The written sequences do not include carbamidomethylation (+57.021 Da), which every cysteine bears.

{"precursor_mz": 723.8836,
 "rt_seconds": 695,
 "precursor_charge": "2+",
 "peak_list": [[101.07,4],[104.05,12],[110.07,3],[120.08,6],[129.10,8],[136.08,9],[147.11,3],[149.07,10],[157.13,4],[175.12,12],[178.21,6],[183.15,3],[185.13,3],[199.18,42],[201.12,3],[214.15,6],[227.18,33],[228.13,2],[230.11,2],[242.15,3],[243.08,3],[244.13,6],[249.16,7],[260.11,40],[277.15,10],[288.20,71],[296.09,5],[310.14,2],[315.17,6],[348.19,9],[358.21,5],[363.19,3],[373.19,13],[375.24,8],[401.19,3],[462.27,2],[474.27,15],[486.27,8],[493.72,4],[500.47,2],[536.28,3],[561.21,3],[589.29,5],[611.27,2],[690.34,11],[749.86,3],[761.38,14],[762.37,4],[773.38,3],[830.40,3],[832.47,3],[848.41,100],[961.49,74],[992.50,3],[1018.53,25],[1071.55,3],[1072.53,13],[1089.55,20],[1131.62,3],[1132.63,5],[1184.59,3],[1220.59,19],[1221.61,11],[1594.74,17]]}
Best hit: LIMQISATDADIR
P(correct): 99%
Mods: none
Molecular formula: C61H107N17O21S
Theoretical neutral mass: 1445.7548 Da
Error: -1.5 ppm
Backbone bonds with an ion: 10 of 12
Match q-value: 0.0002
Marked peaks:
imm Q	101.07
imm M	104.05
y1	175.12
a2	199.18
int IS	201.12
int QI-CO	214.15
b2	227.18
int QI	242.15
int MQ	260.11
y2	288.20
b3	358.21
int IMQ	373.19
y4	474.27
b4	486.27
y10-H2O^2	536.28
y5	589.29
y6	690.34
y7	761.38
y8-H2O	830.40
y8	848.41
y9	961.49
y10-H2O	1071.55
y10-NH3	1072.53
y10	1089.55
y11	1220.59

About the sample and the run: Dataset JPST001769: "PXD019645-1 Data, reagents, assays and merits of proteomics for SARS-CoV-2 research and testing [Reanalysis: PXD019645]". Digestion protease: trypsin. The experiment used Orbitrap Fusion Lumos as its mass spectrometer.